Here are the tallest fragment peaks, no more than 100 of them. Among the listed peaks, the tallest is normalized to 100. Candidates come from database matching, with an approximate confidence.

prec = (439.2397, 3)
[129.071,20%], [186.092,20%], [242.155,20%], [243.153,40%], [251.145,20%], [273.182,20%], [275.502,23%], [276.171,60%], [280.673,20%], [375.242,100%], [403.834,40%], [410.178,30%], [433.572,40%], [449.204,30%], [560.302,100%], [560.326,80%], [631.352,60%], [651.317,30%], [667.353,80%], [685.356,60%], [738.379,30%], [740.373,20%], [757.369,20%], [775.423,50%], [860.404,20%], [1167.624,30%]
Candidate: IQLGEGSAGQVTR
Match confidence: high, 99%
Theoretical neutral mass: 1314.6892 Da
Precursor mass error: +6.1 ppm
Observed mass: 1314.697 Da
Order not fixed by the main ion series: I1-Q2, L3-E5, G6-S7, G9-Q10, T12-R13
Peak identities: [(129.07, "int. AG"), (186.09, "int. GQ"), (242.16, "b2"), (243.15, "y4-H2O²⁺"), (276.17, "y2"), (280.67, "y5²⁺"), (375.24, "y3"), (433.57, "p-NH3³⁺"), (560.33, "y5"), (631.35, "y6"), (667.35, "b7-H2O"), (685.36, "b7"), (738.38, "b8-H2O"), (775.42, "y8")]

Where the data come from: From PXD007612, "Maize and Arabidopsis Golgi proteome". The study's record names Arabidopsis thaliana and Zea mays. Digested with trypsin. Analysis was carried out on TripleTOF 5600.